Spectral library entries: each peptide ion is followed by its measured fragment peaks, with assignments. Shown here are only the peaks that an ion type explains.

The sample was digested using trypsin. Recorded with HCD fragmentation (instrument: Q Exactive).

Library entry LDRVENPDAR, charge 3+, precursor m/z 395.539
84.045	56	immonium E-H2O
86.097	999	immonium L/I
87.056	94	immonium N
102.055	57	immonium E
112.087	48	immonium R-NH3
158.092	70	y1-NH3
175.119	428	y1
201.123	42	a2
229.621	284	y4++
246.156	625	y2
361.183	192	y3
368.193	19	b3-NH3
385.222	83	b3
458.235	254	y4
470.235	22	b8++
484.288	40	b4
500.246	73	int(DRVE)
527.259	20	y9-H2O++
527.747	81	y9-NH3++
536.260	53	y9++
536.762	58	y9++ isotope
572.281	22	y5
585.339	40	a5
613.330	184	b5
710.344	17	b6-NH3
727.372	147	b6
Conf.: 0.99

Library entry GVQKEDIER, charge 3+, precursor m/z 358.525
84.045	224	immonium E-H2O
84.081	97	immonium K-NH3
86.097	164	immonium L/I
101.071	235	immonium Q
102.055	48	immonium E
112.087	35	immonium R-NH3
129.102	999	a2
157.097	199	b2
158.093	41	y1-NH3
175.119	417	y1
304.161	114	y2
395.208	42	y6++
396.223	34	b4-NH3
417.245	99	y3
450.728	312	y7-NH3++
532.272	107	y4
643.310	34	y5-H2O
661.313	215	y5
Conf.: 0.99

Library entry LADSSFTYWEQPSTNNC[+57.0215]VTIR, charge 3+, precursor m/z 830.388
175.119	173	y1
185.092	56	int(PS)
185.129	77	b2
187.071	35	int(AD)
201.123	32	int(VT)
216.099	26	int(TN)
226.119	31	int(QP)
237.123	37	int(TY-CO)
240.098	82	int(EQ-H2O)
258.109	53	int(EQ)
265.118	30	int(TY)
288.203	69	y2
300.156	51	b3
316.129	99	int(WE)
350.151	69	int(YW)
387.185	26	b4
389.251	172	y3
444.185	91	int(WEQ)
456.209	24	b5-H2O
479.191	42	int(YWE)
488.319	68	y4
489.241	26	y8++
572.284	39	y10-H2O++
572.776	71	y10-NH3++
581.288	582	y10++
603.278	31	b6-H2O
607.252	27	int(YWEQ)
621.288	31	b6
631.325	46	y5-NH3
636.311	139	y11-H2O++
645.317	25	y11++
648.351	106	y5
704.324	64	b7-H2O
722.334	52	b7
745.358	30	y6-NH3
762.393	140	y6
794.365	36	y13-NH3++
802.879	27	y13++
867.387	113	b8-H2O
876.438	174	y7
885.397	98	b8
959.478	39	y8-H2O
977.485	188	y8
1064.514	205	y9
1143.559	60	y10-H2O
1144.552	107	y10-NH3
1161.568	999	y10
1182.503	27	b10-H2O
1200.521	56	b10
1272.601	48	y11-NH3
1289.627	93	y11
1328.585	41	b11
1401.654	26	y12-NH3
Conf.: 0.99

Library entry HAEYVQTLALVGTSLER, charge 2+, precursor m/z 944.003
136.076	182	immonium Y
175.119	325	y1
181.108	241	a2
185.165	68	int(LV-CO)
209.103	999	b2
213.160	163	int(LV)
284.196	53	int(ALV)
320.135	318	b3-H2O
338.146	347	b3
473.212	105	a4
501.208	417	b4
504.278	54	y4
582.264	38	b5-H2O
600.277	534	b5
605.322	64	y5
662.346	502	y6
728.336	262	b6
761.415	307	y7
811.368	85	b7-H2O
829.379	148	b7
874.503	298	y8
924.456	103	b8-H2O
934.996	454	parent-H2O++
1013.504	204	b9
1058.627	274	y10
1126.583	163	b10
1159.671	362	y11
1225.647	167	b11
1270.699	48	y12-NH3
1287.726	671	y12
1386.794	333	y13
1549.854	298	y14
1661.872	36	y15-NH3
1678.900	500	y15
1749.941	154	y16
Conf.: 0.99

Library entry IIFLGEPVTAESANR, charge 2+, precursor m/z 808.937
120.081	102	immonium F
143.118	10	int(LG-CO)
171.113	13	int(LG)
175.119	37	y1
197.128	10	int(PV)
199.181	242	a2
227.175	368	b2
233.164	136	int(IF-CO)
261.159	176	int(IF)
289.162	13	y2
300.156	59	int(LGE)
318.180	66	int(FLG)
374.244	371	b3
431.263	55	int(IFLG)
447.226	170	y4
459.332	32	a4
472.745	78	y9++
487.330	32	b4
516.356	24	a5
544.347	32	b5
576.271	41	y5
645.397	39	a6
647.310	59	y6
673.396	55	b6
695.849	14	y13++
748.357	105	y7
799.934	14	parent-H2O++
847.428	31	y8
926.466	10	y9-H2O
927.455	28	y9-NH3
944.479	999	y9
1055.521	10	y10-H2O
1073.523	135	y10
1113.527	14	y11-NH3
1130.543	633	y11
1243.629	183	y12
1390.697	181	y13
Conf.: 0.99

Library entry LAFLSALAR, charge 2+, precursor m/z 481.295
86.097	999	immonium L/I
120.081	817	immonium F
157.134	447	a2
158.093	10	y1-NH3
175.119	134	y1
185.128	419	b2
191.117	32	int(AF-CO)
201.123	32	int(LS)
219.112	44	int(AF)
233.165	257	int(FL-CO)
246.156	48	y2
261.159	96	int(FL)
272.161	12	int(LSA)
332.196	206	b3
359.240	32	y3
380.228	41	y7-H2O++
419.229	11	int(AFLS)
430.277	149	y4
472.287	15	parent-H2O++
517.309	846	y5
630.393	417	y6
777.461	493	y7
848.498	174	y8
Conf.: 0.99